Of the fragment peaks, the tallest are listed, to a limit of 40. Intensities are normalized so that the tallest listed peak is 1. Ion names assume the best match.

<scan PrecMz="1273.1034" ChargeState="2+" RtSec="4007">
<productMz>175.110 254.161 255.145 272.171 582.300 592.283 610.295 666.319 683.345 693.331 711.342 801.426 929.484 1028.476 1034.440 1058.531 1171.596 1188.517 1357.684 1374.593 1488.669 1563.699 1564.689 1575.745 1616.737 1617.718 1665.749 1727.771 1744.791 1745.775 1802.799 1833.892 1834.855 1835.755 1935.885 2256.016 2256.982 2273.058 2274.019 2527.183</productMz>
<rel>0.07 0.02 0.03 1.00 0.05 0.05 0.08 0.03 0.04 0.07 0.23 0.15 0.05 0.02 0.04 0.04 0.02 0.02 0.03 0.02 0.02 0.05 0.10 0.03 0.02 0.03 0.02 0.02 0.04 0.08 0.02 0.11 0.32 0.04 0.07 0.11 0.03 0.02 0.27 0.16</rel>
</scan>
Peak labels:
272.171: y2
801.426: y7
929.484: y8
1058.531: y9
1171.596: y10
1357.684: y11
1834.855: y15
1935.885: y16
610.295: b6
711.342: b7
1028.476: b10
1188.517: b11
1374.593: b12
1616.737: b14
1744.791: b15
2274.019: b20
254.161: y2-H2O
255.145: y2-NH3
592.283: b6-H2O
693.331: b7-H2O
1727.771: b15-NH3
2256.016: b20-H2O
2256.982: b20-NH3
582.300: a6
683.345: a7
ID: AINSSHTPYGC[Carbamidomethyl]WIEQPGLFDPR - fairly confident, 90%
PTMs: carbamidomethylation on C11 | Precursor mass error: +2.6 ppm | Matched intensity: 77% | Bond coverage: 9 of 21 | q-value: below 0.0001 | Measured neutral mass: 2544.192 Da

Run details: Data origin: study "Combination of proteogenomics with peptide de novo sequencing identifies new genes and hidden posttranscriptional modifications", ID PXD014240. organism=Sordaria macrospora. Conditions of this sample: strain: R19027 (wild type); genotype: wild type; genome: PRJNA391581; material: mycelium; time: 7 days; medium: BMM liquid medium; method: trypsin digestion, pH 8. Peptides were generated by digestion with trypsin.